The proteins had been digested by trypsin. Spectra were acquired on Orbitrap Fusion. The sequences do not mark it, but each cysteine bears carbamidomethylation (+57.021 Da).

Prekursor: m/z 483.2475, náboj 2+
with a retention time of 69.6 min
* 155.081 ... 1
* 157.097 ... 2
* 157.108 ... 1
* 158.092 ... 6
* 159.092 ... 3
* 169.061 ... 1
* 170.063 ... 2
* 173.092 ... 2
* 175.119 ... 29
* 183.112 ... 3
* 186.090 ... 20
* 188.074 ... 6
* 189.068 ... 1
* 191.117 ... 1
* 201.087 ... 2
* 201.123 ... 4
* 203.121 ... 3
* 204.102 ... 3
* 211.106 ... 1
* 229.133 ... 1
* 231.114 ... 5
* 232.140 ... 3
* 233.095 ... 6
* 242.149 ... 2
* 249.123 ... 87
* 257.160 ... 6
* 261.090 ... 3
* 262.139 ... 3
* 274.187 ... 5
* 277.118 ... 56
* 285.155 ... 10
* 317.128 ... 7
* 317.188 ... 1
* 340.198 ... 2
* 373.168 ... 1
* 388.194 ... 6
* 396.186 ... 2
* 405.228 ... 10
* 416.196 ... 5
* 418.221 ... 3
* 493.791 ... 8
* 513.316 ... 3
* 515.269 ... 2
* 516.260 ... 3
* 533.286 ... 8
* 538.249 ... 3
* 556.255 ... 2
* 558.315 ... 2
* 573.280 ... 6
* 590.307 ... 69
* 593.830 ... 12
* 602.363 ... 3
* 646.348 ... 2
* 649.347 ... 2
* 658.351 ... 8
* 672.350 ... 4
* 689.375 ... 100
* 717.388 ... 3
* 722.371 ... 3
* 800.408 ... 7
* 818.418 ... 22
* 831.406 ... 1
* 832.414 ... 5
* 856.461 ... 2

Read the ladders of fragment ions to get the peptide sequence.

The precursor ion at m/z 483.2475 carries charge 2+, so its neutral mass is 964.480 Da.

Stepping through the y ions from the C-terminus, beginning from water plus a proton (19.018):
y1 175.119: +156.101 = R
y2 274.187: +99.068 = V
y3 405.228: +131.041 = M
y4 533.286: +128.058 = Q
y5 590.307: +57.021 = G
y6 689.375: +99.068 = V
y7 818.418: +129.043 = E
The gap from the last y ion to the whole peptide (MH+) is 147.07, which corresponds to F

Answer: the peptide is FEVGQMVR, with calculated mass 964.480 Da.

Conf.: 0.99
Peak assignments:
y6 689.375
a2 249.123
y5 590.307
b2 277.118
y1 175.119
y7 818.418
int VGQ 285.155
y3 405.228
y4 533.286
y7-H2O 800.408
int GQM 317.128
y2-NH3 257.160
y1-NH3 158.092
y5-NH3 573.280
y2 274.187
int MV 231.114
int VGQM 416.196
y6-NH3 672.350
int MV-CO 203.121
y4-NH3 516.260
int VG 157.097
y1-H2O 157.108